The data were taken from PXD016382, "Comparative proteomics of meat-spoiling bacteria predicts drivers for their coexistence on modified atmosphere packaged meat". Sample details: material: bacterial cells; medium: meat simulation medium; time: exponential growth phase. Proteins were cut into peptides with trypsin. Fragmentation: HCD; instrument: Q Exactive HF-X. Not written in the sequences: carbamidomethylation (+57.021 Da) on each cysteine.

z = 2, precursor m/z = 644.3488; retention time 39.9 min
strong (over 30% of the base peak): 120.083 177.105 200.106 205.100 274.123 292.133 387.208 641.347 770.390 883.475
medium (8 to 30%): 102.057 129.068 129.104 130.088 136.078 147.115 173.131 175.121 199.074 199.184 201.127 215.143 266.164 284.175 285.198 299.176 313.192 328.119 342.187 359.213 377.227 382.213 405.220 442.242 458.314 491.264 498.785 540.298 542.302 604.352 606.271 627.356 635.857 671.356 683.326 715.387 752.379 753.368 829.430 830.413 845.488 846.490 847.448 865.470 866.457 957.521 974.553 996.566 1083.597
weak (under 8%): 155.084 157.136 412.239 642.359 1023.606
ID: GFSLIETQQHK 99%
Mods: none
Formula: C57H90N16O18
Monoisotopic mass: 1286.6619 Da
Mass error: +16.4 ppm
Intensity explained: 66%
Protein: Exodeoxyribonuclease 7 large subunit (xseA, A0A291KHF5)
Taxon: Brochothrix thermosphacta
Ions assigned: imm(E) 102.057 | imm(F) 120.083 | y1-H2O 129.104 | y1-NH3 130.088 | y1 147.115 | SL-CO internal 173.131 | a2 177.105 | SL internal 201.127 | b2 205.100 | y2-H2O 266.164 | b3-H2O 274.123 | y2 284.175 | b3 292.133 | b4-H2O 387.208 | b4 405.220 | y3 412.239 | y7^2 442.242 | y8^2 498.785 | y4 540.298 | y9^2 542.302 | y5 641.347 | y6-H2O 752.379 | y6-NH3 753.368 | y6 770.390 | y7-H2O 865.470 | y7-NH3 866.457 | y7 883.475 | y8 996.566 | y9 1083.597